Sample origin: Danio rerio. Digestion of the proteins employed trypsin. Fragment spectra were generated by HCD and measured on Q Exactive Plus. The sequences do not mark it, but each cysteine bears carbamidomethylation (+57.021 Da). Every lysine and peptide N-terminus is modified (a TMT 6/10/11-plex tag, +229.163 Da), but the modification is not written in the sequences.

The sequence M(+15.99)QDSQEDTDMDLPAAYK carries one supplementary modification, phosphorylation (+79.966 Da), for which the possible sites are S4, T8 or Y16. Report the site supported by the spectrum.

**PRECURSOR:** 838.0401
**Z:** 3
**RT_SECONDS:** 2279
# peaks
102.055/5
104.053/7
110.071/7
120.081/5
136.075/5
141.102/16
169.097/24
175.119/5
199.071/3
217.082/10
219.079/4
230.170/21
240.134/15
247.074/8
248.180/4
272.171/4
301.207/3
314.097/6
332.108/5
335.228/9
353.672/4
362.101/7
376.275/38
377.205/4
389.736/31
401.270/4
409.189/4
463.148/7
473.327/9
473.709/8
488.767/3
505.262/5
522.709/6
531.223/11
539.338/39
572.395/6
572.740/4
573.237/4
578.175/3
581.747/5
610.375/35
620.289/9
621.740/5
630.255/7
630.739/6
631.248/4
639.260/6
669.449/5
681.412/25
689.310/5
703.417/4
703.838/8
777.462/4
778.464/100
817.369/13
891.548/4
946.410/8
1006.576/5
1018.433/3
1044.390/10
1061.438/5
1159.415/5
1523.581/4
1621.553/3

The site is S4, that is, M(+15.99)QDS(+79.97)QEDTDMDLPAAYK. A modification at S4 accounts for b6 at 1044.390 and b7 at 1159.415, whereas one at T8 does not. Placement on S4 fits y2 at 539.338, y3 at 610.375 and y5 at 778.464; placement on Y16 does not.

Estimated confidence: 99%
Fragment ions: 102.055 -> imm. E, 104.053 -> imm. M, 136.075 -> imm. Y, 141.102 -> int PA-28, 169.097 -> int PA, 199.071 -> int DT-18, 217.082 -> int DT, 219.079 -> int DM-28, 230.170 -> cleaved tag, 240.134 -> int PAA, 247.074 -> int DM, 314.097 -> int DTD-18, 332.108 -> int DTD, 362.101 -> int DMD, 376.275 -> y1, 377.205 -> b1, 389.736 -> y5^2, 463.148 -> int DTDM, 505.262 -> b2, 539.338 -> y2, 610.375 -> y3, 620.289 -> b3, 681.412 -> y4, 689.310 -> b4-98, 778.464 -> y5, 817.369 -> b5-98, 891.548 -> y6, 946.410 -> b6-98, 1006.576 -> y7, 1044.390 -> b6, 1061.438 -> b7-98, 1159.415 -> b7, 1523.581 -> b11-98, 1621.553 -> b11